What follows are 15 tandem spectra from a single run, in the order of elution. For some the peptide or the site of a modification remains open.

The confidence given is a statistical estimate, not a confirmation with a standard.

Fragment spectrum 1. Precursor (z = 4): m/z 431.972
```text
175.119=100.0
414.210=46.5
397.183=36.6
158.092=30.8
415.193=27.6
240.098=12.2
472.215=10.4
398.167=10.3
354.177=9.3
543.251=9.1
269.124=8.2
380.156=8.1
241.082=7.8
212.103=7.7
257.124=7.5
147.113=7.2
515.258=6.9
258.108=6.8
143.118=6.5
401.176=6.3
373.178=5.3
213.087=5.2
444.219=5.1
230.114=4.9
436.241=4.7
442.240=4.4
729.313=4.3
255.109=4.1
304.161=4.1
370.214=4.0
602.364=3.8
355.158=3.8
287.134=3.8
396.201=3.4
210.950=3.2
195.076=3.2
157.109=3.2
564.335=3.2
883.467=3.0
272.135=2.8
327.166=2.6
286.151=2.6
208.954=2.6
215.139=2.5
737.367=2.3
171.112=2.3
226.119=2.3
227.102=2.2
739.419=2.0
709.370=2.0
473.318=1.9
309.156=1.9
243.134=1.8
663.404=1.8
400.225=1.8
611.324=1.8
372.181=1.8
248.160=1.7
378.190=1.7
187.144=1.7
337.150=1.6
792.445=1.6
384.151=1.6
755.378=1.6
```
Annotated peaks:
147.113 y1
473.318 y4
602.364 y5
739.419 y6
370.214 y6 2+
883.467 y8
442.240 y8 2+
272.135 b2
401.176 b3
472.215 b4
543.251 b5
729.313 b7
255.109 b2-NH3
384.151 b3-NH3
373.178 a3
444.219 a4
515.258 a5
First choice: DREAAEGLGSHERAVK [0.90]
Chemical formula: C70H117N25O26; Theoretical neutral mass: 1723.8602 Da; Cleavages seen: 10 of 15; Protein's organism: Equus caballus

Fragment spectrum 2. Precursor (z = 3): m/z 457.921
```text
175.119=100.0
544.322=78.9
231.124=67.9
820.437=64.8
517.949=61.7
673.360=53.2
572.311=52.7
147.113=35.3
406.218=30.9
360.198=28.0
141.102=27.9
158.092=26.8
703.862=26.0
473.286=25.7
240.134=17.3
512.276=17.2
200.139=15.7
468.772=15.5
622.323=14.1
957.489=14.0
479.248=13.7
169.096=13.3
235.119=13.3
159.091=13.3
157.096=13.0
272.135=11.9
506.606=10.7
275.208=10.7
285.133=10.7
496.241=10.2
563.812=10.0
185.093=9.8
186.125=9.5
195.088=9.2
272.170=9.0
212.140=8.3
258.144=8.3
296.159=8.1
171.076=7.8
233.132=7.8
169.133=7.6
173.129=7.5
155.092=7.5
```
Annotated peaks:
175.119 y1
360.198 y3
473.286 y4
544.322 y5
673.360 y6
820.437 y7
957.489 y8
479.248 y8 2+
622.323 y11 2+
186.125 b2
158.092 y1-NH3
272.135 y2-NH3
169.096 b2-NH3
285.133 int. HF
First choice: KGTKHFEALANR [0.99]
Chemical formula: C60H98N20O17; Theoretical neutral mass: 1370.7419 Da; Cleavages seen: 9 of 11; Protein's organism: Equus caballus

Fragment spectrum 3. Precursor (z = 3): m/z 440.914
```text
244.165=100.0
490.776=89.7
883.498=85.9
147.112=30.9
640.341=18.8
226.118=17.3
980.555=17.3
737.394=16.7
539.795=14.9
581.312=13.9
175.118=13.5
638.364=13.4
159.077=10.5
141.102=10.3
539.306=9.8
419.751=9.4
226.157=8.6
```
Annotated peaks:
147.112 y1
244.165 y2
883.498 y8
980.555 y9
490.776 y9 2+
539.306 y10 2+
226.157 y2-H2O
226.118 b3-H2O
159.077 int. SA
640.341 int. PSARVE
First choice: GSVPPPSARVEPK [0.90]
Chemical formula: C58H97N17O18; Theoretical neutral mass: 1319.7197 Da; Cleavages seen: 5 of 12; Protein's organism: Equus caballus

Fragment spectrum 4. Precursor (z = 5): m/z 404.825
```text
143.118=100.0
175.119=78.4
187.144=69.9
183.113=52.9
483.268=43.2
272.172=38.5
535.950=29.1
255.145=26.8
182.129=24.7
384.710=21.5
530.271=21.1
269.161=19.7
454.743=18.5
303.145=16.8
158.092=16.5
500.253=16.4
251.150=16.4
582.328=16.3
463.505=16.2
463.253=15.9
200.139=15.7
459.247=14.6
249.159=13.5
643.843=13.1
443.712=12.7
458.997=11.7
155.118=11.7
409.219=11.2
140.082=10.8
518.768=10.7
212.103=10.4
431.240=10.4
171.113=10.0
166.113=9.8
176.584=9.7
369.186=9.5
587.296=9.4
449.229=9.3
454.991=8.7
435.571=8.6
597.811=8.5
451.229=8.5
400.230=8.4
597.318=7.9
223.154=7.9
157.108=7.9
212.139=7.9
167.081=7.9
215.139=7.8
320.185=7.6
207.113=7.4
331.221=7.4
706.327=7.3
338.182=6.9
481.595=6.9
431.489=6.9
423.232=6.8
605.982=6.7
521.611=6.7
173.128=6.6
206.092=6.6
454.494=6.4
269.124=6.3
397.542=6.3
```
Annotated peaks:
175.119 y1
272.172 y2
483.268 y4
320.185 y5 2+
384.710 y6 2+
449.229 y7 2+
397.542 y9 3+
171.113 b2
157.108 y1-H2O
158.092 y1-NH3
255.145 y2-NH3
369.186 y3-NH3
518.768 y8-NH3 2+
587.296 y9-NH3 2+
643.843 y10-NH3 2+
143.118 a2
First choice: GLQVYRLHREERPNPR [0.99]
Chemical formula: C87H142N32O24; Theoretical neutral mass: 2019.0875 Da; Cleavages seen: 8 of 15

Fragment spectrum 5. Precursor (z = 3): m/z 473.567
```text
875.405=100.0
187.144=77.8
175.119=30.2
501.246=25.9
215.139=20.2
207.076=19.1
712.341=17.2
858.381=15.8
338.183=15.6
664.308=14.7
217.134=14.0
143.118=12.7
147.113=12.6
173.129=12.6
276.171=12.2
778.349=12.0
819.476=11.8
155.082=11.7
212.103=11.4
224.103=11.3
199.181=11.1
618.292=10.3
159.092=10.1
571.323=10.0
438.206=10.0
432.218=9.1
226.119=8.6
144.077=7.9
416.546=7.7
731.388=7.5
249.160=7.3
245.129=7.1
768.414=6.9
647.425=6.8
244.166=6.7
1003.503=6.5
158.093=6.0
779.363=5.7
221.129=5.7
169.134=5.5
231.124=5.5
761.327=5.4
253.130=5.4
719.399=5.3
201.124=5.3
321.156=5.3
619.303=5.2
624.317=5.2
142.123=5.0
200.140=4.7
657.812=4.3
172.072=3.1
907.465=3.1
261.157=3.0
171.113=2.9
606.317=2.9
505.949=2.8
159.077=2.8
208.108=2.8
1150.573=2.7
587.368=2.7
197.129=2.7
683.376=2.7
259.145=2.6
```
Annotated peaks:
338.183 y2
501.246 y3
664.308 y4
778.349 y5
875.405 y6
438.206 y6 2+
1003.503 y7
1150.573 y8
624.317 y9 2+
416.546 y9 3+
172.072 b2
619.303 b10 2+
321.156 y2-NH3
761.327 y5-NH3
858.381 y6-NH3
144.077 a2
First choice: NGPFKPNYYRY [0.99]
Chemical formula: C68H91N17O17; Theoretical neutral mass: 1417.6779 Da; Cleavages seen: 9 of 10

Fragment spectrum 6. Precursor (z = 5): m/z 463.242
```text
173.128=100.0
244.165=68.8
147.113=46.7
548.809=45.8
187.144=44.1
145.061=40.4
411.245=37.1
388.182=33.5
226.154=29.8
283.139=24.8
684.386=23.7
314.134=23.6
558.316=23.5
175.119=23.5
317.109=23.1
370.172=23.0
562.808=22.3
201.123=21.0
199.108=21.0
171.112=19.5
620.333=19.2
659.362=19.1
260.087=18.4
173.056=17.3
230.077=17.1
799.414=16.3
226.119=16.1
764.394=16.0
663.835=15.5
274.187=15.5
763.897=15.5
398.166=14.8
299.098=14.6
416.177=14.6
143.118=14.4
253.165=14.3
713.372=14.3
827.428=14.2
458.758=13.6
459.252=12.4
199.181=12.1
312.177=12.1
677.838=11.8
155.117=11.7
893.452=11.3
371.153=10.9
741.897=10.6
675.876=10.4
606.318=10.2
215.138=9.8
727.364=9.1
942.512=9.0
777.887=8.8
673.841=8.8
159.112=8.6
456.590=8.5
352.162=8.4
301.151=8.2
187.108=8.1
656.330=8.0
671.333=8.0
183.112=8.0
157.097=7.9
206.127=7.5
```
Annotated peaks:
147.113 y1
244.165 y2
684.386 y12 2+
456.590 y12 3+
741.897 y13 2+
799.414 y14 2+
145.061 b2
260.087 b3
317.109 b4
416.177 b5
226.154 y2-H2O
675.876 y12-NH3 2+
299.098 b4-H2O
398.166 b5-H2O
388.182 a5
230.077 int. GDG
First choice: SGDGVVTVDDLRGVYNGRAHPK [0.90]
Chemical formula: C98H158N32O33; Theoretical neutral mass: 2311.1669 Da; Cleavages seen: 9 of 21

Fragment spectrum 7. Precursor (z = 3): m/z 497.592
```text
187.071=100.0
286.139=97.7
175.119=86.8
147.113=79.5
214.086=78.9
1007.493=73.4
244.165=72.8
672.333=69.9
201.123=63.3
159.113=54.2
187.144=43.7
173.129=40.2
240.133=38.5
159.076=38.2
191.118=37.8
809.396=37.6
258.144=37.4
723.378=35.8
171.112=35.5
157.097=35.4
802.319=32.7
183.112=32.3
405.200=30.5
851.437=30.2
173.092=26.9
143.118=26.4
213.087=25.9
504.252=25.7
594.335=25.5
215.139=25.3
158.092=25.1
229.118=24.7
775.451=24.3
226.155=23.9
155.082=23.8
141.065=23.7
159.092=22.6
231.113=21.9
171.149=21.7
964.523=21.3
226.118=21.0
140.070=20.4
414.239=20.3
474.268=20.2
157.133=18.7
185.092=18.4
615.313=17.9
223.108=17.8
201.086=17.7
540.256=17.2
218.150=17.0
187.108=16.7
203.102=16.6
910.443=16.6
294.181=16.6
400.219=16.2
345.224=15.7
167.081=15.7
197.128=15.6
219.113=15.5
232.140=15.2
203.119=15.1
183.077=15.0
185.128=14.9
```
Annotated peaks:
147.113 y1
294.181 y2
615.313 y5
672.333 y6
809.396 y7
405.200 y7 2+
910.443 y8
1007.493 y9
504.252 y9 2+
157.097 b2
286.139 b3
258.144 a3
540.256 int. PTHGF
First choice: VGEVVPTHGFSSFK [0.99]
Chemical formula: C69H103N17O20; Theoretical neutral mass: 1489.7565 Da; Cleavages seen: 9 of 13; Protein's organism: Equus caballus
Apparently also in the isolation window: FM[+15.9949]ETVAEKALQEYRQK, charge 4, m/z 497.50; its peaks: y4 594.335, y5 723.378, y6 851.437, y7 964.523

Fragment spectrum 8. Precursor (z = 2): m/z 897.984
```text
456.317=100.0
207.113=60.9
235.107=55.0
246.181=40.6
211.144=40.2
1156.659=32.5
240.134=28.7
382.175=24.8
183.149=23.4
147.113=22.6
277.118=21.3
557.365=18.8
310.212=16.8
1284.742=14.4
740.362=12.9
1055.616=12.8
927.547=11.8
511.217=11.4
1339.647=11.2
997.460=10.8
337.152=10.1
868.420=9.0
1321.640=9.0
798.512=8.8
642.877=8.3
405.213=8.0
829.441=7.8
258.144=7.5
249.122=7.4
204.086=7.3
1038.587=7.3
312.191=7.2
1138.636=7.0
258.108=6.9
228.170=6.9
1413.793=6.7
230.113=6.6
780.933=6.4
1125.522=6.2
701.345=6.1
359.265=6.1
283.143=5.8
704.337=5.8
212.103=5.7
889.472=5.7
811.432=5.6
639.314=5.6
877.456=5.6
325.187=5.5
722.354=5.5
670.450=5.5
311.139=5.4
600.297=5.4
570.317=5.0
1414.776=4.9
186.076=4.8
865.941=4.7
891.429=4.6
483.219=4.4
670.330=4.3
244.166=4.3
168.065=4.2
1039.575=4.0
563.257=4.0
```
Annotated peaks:
147.113 y1
246.181 y2
359.265 y3
456.317 y4
557.365 y5
670.450 y6
798.512 y7
927.547 y8
1055.616 y9
1156.659 y10
1284.742 y11
642.877 y11 2+
1413.793 y12
780.933 y13 2+
235.107 b2
382.175 b3
511.217 b4
639.314 b5
740.362 b6
868.420 b7
997.460 b8
1125.522 b9
563.257 b9 2+
1339.647 b11
670.330 b11 2+
228.170 y2-H2O
1038.587 y9-NH3
1138.636 y10-H2O
570.317 y10-NH3 2+
722.354 b6-H2O
1321.640 b11-H2O
207.113 a2
483.219 a4
889.472 parent-NH3 2+
183.149 int. PL-CO
211.144 int. PL
212.103 int. TQ-H2O
230.113 int. TQ
240.134 int. EK-H2O
249.122 int. FE-CO
258.108 int. QE
258.144 int. EK
277.118 int. FE
283.143 int. YF-CO
310.212 int. PLV
311.139 int. YF
312.191 int. LTP
405.213 int. FEK
First choice: AYFEKTQEQLTPLVK [0.99]
Chemical formula: C83H131N19O25; Theoretical neutral mass: 1793.9564 Da; Cleavages seen: 13 of 14; Protein's organism: Equus caballus

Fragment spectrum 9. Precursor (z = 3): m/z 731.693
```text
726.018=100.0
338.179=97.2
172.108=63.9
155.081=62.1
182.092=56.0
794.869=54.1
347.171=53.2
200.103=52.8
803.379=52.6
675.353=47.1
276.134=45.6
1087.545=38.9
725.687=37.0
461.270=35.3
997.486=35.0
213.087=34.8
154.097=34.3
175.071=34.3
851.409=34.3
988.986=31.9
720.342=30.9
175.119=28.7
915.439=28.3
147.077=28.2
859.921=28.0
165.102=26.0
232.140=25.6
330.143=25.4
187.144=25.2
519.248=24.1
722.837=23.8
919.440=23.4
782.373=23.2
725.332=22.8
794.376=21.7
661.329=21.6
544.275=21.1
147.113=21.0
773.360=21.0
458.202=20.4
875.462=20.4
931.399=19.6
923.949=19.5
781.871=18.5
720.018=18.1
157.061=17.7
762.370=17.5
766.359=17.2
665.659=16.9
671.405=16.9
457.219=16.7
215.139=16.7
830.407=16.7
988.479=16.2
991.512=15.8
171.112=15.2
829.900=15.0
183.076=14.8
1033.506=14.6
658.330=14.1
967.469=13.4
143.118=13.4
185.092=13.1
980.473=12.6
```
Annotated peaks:
175.119 y1
232.140 y2
675.353 y6
338.179 y6 2+
803.379 y14 2+
859.921 y15 2+
923.949 y16 2+
997.486 y17 2+
200.103 b2
347.171 b3
658.330 y6-NH3
773.360 y7-NH3
722.837 y12-NH3 2+
766.359 y13-NH3 2+
794.376 y14-H2O 2+
794.869 y14-NH3 2+
851.409 y15-NH3 2+
915.439 y16-NH3 2+
988.479 y17-H2O 2+
182.092 b2-H2O
183.076 b2-NH3
330.143 b3-NH3
457.219 b4-H2O
458.202 b4-NH3
172.108 a2
725.687 parent-H2O 3+
726.018 parent-NH3 3+
143.118 int. IG-CO
171.112 int. IG
185.092 int. SP
276.134 int. FQ
988.986 y17-H2O 2+ isotope
First choice: QAFQIGSPWRTMDASERGR [0.45] / QAFQLGSPWRTMDASERGR [0.45]
These differ only by I and L, which have the same mass.

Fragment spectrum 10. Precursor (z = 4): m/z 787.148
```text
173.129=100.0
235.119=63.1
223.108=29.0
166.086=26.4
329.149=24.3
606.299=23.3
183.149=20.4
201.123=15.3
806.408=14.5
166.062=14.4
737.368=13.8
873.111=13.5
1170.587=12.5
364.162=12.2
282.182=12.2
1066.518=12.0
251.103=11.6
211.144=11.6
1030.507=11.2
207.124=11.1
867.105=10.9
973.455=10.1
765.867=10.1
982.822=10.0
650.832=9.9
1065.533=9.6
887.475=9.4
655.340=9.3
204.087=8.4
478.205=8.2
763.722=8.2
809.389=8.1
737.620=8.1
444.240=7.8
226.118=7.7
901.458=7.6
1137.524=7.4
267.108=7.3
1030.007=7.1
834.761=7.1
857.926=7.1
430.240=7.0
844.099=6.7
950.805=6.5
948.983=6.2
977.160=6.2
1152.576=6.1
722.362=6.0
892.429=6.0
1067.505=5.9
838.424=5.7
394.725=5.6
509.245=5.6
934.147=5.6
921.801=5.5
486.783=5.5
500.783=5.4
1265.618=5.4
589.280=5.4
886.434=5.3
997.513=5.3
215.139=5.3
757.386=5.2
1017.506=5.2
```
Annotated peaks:
166.086 y1
329.149 y2
1137.524 y9
1265.618 y10
886.434 y14 2+
973.455 y16 2+
1030.007 y17 2+
1065.533 y18 2+
1170.587 y20 2+
201.123 b2
806.408 b7
873.111 b23 3+
173.129 a2
282.182 int. PLA
364.162 int. PHE
478.205 int. PHEN
509.245 int. HENK
606.299 int. PHENK
1030.507 y17 2+ isotope
First choice: SLPHENKPLALSSYQTNKARHDELSYF [0.90]
Chemical formula: C140H213N39O44; Theoretical neutral mass: 3144.5629 Da; Cleavages seen: 11 of 26

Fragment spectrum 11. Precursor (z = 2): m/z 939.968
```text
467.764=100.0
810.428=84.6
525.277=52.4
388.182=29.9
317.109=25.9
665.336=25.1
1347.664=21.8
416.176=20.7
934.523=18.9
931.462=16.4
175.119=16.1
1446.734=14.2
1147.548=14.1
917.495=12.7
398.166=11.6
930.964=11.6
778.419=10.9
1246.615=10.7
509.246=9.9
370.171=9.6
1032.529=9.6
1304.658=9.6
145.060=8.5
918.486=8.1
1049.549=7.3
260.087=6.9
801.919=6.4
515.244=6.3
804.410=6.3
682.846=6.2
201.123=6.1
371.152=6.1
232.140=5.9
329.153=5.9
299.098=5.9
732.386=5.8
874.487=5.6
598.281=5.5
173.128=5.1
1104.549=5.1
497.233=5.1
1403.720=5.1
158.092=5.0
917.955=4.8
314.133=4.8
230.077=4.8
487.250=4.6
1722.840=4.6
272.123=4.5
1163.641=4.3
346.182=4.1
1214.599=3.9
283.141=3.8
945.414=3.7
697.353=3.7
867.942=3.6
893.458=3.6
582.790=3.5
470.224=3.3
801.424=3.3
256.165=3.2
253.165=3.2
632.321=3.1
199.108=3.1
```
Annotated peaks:
175.119 y1
232.140 y2
346.182 y3
509.246 y4
665.336 y6
934.523 y8
1049.549 y9
525.277 y9 2+
582.790 y10 2+
632.321 y11 2+
682.846 y12 2+
732.386 y13 2+
810.428 y15 2+
867.942 y16 2+
145.060 b2
260.087 b3
317.109 b4
416.176 b5
515.244 b6
945.414 b10
1214.599 b12
158.092 y1-NH3
329.153 y3-NH3
804.410 y7-NH3
917.495 y8-NH3
1032.529 y9-NH3
1147.548 y10-NH3
1246.615 y11-NH3
1347.664 y12-NH3
1446.734 y13-NH3
801.424 y15-H2O 2+
801.919 y15-NH3 2+
299.098 b4-H2O
398.166 b5-H2O
497.233 b6-H2O
598.281 b7-H2O
697.353 b8-H2O
388.182 a5
487.250 a6
930.964 parent-H2O 2+
931.462 parent-NH3 2+
173.128 int. VT-CO
201.123 int. VT
230.077 int. GDG
256.165 int. GVV
272.123 int. DGV
First choice: SGDGVVTVDDLRGVYNGR [0.99]
Chemical formula: C78H127N25O29; Theoretical neutral mass: 1877.9232 Da; Cleavages seen: 14 of 17

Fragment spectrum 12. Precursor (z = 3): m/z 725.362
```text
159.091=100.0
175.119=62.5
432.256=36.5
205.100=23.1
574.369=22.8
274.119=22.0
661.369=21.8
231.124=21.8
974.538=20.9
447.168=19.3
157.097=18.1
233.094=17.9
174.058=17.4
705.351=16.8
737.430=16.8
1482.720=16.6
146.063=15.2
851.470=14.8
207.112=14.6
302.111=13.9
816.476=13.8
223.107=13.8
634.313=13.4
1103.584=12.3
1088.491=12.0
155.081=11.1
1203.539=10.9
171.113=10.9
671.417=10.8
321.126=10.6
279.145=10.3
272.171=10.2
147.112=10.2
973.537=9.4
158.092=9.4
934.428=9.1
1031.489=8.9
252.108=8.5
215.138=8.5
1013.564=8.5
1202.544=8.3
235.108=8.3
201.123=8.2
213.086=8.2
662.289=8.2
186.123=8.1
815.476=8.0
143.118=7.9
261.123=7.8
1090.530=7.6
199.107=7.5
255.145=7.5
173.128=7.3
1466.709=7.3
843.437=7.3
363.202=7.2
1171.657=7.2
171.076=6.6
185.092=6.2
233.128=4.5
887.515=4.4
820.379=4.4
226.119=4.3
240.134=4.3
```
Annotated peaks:
175.119 y1
574.369 y5
737.430 y6
851.470 y7
1482.720 y12
174.058 b1
321.126 b2
158.092 y1-NH3
447.168 b4-H2O
146.063 a1
First choice: [+42.0106]-MFSGVKPYENQNYSALKR [0.90]
Chemical formula: C97H148N26O29S; Theoretical neutral mass: 2173.0626 Da; Cleavages seen: 7 of 17; Protein's organism: Equus caballus

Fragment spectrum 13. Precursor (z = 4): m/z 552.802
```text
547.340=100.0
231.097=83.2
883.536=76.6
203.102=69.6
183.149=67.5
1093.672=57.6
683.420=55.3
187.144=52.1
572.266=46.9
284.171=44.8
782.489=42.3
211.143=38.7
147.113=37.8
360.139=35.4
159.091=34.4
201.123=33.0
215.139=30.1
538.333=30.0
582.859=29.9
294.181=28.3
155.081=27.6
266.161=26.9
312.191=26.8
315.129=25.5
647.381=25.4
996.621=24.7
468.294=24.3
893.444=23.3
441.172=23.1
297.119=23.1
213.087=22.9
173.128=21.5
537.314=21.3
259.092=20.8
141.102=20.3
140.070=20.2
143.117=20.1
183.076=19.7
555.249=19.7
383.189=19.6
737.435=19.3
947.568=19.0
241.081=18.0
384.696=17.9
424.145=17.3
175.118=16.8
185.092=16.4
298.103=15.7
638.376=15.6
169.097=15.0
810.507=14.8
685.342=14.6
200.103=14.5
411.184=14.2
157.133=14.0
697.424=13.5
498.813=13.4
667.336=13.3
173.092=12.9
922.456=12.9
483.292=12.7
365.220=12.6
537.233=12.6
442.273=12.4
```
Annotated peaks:
147.113 y1
284.171 y2
468.294 y4
683.420 y6
782.489 y7
883.536 y8
442.273 y8 2+
996.621 y9
498.813 y9 2+
1093.672 y10
547.340 y10 2+
582.859 y11 2+
647.381 y12 2+
200.103 b2
315.129 b3
572.266 b6
266.161 y2-H2O
538.333 y10-H2O 2+
638.376 y12-H2O 2+
183.076 b2-NH3
297.119 b3-H2O
298.103 b3-NH3
411.184 b4-NH3
667.336 b7-H2O
141.102 int. AP-CO
169.097 int. AP
173.128 int. LS-CO
183.149 int. PL-CO
187.144 int. IT-CO
201.123 int. LS
203.102 int. TE-CO
211.143 int. PL
213.087 int. TE-H2O
215.139 int. IT
231.097 int. TE
241.081 int. EE-H2O
259.092 int. EE
294.181 int. PLT-H2O
312.191 int. PLT
360.139 int. TEE
First choice: QADLSGITEEAPLTVSKALHK [0.99]
Chemical formula: C96H162N26O33; Theoretical neutral mass: 2207.1798 Da; Cleavages seen: 13 of 20

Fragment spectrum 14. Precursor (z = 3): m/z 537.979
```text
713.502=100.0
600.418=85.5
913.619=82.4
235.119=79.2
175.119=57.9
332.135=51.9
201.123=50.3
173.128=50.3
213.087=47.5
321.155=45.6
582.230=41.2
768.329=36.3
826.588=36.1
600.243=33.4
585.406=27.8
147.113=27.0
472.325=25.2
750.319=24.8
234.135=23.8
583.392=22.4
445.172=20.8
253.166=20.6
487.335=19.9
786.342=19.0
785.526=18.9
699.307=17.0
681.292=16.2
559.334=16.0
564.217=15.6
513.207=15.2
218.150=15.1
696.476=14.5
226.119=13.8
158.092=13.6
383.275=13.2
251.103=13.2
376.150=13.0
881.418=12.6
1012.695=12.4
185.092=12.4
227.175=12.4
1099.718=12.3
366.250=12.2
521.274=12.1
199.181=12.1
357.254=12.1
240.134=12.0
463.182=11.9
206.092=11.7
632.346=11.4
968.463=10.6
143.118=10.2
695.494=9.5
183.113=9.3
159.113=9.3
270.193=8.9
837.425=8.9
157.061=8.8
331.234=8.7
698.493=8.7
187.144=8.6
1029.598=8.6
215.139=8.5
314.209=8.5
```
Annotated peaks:
147.113 y1
218.150 y2
331.234 y3
487.335 y4
600.418 y5
713.502 y6
357.254 y6 2+
826.588 y7
913.619 y8
1012.695 y9
1099.718 y10
235.119 b2
513.207 b4
600.243 b5
699.307 b6
786.342 b7
201.123 y2-NH3
314.209 y3-NH3
583.392 y5-NH3
696.476 y6-NH3
332.135 b3-H2O
582.230 b5-H2O
681.292 b6-H2O
768.329 b7-H2O
881.418 b8-H2O
632.346 b11-H2O 2+
185.092 int. PD-CO
199.181 int. LL-CO
213.087 int. PD
227.175 int. LL
251.103 int. YS
270.193 int. LR
376.150 int. PDY
383.275 int. LLR
463.182 int. PDYS
First choice: HPDYSVSLLLRIAK [0.99]
Chemical formula: C74H122N20O20; Theoretical neutral mass: 1610.9144 Da; Cleavages seen: 11 of 13; Protein's organism: Equus caballus

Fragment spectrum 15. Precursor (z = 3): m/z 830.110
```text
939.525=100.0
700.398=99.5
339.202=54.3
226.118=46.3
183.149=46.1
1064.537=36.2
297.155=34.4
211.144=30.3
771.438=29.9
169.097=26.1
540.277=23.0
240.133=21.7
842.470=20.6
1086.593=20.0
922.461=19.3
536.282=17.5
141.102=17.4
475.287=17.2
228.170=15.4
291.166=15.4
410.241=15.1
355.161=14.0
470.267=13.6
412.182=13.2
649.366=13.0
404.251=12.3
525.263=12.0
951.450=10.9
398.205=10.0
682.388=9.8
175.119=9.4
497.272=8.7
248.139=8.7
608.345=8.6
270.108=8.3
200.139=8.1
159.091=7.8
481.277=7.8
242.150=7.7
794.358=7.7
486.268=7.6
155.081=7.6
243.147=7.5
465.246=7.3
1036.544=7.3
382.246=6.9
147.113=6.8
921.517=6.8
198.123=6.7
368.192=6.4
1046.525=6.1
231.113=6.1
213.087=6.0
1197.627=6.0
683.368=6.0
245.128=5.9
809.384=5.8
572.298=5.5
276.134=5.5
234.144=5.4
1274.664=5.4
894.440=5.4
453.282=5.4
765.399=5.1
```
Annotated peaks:
147.113 y1
234.144 y2
291.166 y3
404.251 y4
475.287 y5
700.398 y7
771.438 y8
842.470 y9
939.525 y10
470.267 y10 2+
1086.593 y11
540.277 b6
894.440 b9
951.450 b10
1064.537 b11
1274.664 b13
682.388 y7-H2O
683.368 y7-NH3
921.517 y10-H2O
1197.627 y12-NH3
1046.525 b11-H2O
572.298 b12-H2O 2+
1036.544 a11
141.102 int. PA-CO
155.081 int. GP
169.097 int. PA
183.149 int. LP-CO
198.123 int. PQ-CO
200.139 int. AK
211.144 int. LP
213.087 int. PD
226.118 int. PQ
240.133 int. PAA
242.150 int. LQ
245.128 int. FP
248.139 int. QF-CO
270.108 int. GPD
276.134 int. QF
297.155 int. APQ
339.202 int. PLQ
355.161 int. PQE
368.192 int. AAPQ
398.205 int. KGPD
410.241 int. PQAL
412.182 int. PQEG
465.246 int. PAAPQ
486.268 int. PLQF
525.263 int. PQEGL
536.282 int. PAAPQA
First choice: AAKGPDPQEGLPLQFPAAPQALGSK [0.99]
Chemical formula: C112H178N30O34; Theoretical neutral mass: 2487.3122 Da; Cleavages seen: 15 of 24; Protein's organism: Equus caballus

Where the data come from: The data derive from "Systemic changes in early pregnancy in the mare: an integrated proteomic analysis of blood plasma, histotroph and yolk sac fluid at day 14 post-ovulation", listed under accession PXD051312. The sample was taken from Equus caballus. The study examines systemic proteome changes in early equine pregnancy by comparing blood plasma from pregnant and non-pregnant Thoroughbred mares at day 14 after ovulation. Plasma results were aligned with proteomes of uterine fluid (histotroph) and conceptus yolk sac fluid from 14-day pregnant mares. Digest: trypsin. For these spectra the fragmentation method was HCD.